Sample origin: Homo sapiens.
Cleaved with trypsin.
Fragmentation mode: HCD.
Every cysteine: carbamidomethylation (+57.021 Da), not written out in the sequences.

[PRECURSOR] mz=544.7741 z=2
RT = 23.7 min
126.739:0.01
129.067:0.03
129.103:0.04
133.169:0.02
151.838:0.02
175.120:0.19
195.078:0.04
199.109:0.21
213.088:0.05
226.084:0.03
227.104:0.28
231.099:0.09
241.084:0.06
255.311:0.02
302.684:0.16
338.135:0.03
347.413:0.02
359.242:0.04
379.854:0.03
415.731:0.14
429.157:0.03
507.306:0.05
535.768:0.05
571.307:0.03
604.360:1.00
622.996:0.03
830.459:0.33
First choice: EEPEPGFKR
P(correct): 99%
PTMs: none
Error: +3.5 ppm
Intensity explained: 86%
Protein: Glutamine--tRNA ligase (QARS1, P47897)
Precursor neutral mass: 1087.534 Da
Ion assignments:
175.120,y1
507.306,y4
604.360,y5
302.684,y5++
830.459,y7
415.731,y7++
241.084,b2-H2O
338.135,b3-H2O
231.099,a2
535.768,p-H2O++
199.109,internal EP-CO
227.104,internal EP